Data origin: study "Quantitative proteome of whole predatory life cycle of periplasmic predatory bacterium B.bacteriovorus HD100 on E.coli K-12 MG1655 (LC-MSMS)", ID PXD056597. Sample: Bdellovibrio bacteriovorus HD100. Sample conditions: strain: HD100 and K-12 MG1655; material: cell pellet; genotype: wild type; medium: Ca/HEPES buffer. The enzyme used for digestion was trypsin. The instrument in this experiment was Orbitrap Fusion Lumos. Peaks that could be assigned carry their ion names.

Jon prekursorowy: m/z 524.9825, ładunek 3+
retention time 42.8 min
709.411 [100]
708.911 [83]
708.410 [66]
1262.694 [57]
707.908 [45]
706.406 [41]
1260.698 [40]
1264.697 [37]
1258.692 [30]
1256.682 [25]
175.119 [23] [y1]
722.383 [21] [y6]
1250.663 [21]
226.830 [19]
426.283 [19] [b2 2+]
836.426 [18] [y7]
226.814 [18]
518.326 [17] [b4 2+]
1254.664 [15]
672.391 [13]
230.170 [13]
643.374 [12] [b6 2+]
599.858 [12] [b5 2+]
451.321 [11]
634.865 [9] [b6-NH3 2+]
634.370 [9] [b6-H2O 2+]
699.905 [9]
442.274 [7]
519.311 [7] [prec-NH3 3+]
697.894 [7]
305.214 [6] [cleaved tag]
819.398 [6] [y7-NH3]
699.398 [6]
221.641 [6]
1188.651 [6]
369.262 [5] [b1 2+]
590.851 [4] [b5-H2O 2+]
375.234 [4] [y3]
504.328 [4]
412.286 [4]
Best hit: (tmtpro)-K(tmtpro)NPSYSLR (confidence 0.99)
Modifications: a TMTpro tag on the N-terminus and a TMTpro tag on K1; Formula: C58[13C]14H119N15[15N]4O19; Cleavages seen: 6 of 7; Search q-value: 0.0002; Protein match: HTH cro/C1-type domain-containing protein (Bd1885, Q6MLW8); Position in protein: 21-28; Precursor neutral mass: 1571.926 Da; Residues whose order the peaks leave open: P3-S4